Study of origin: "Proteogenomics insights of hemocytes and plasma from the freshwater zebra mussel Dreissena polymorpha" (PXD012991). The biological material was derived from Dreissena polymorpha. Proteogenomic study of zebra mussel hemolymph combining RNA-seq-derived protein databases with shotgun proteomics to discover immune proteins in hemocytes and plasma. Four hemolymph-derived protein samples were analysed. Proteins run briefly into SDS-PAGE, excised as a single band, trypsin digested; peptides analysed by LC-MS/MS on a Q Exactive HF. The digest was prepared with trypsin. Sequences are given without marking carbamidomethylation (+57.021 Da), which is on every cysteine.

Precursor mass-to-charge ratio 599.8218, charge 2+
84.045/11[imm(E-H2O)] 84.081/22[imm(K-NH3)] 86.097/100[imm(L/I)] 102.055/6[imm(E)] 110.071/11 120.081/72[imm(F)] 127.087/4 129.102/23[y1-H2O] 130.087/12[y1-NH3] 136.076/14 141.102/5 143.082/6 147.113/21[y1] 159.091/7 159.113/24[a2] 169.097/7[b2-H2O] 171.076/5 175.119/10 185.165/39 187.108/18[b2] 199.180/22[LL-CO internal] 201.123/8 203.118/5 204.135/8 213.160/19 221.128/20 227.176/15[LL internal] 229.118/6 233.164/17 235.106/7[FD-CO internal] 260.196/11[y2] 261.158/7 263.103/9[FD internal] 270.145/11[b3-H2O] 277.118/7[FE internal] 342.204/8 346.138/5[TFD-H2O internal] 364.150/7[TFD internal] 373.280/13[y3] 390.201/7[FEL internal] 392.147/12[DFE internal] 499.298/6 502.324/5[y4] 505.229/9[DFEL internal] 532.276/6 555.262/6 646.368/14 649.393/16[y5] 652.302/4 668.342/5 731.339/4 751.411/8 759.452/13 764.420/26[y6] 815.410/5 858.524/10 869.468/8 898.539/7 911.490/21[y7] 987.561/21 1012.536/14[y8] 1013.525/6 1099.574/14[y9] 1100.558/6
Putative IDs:
1) VSTFDFELLK (confidence 99%)
Formula: C57H87N11O17; Theoretical neutral mass: 1197.6281 Da; Error: +0.8 ppm; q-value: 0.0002; Protein: Ribosomal protein S6 kinase (DPMN_015998, A0A9D4N8U9); Location: 62-71; Protein's organism: Dreissena polymorpha; Precursor neutral mass: 1197.629 Da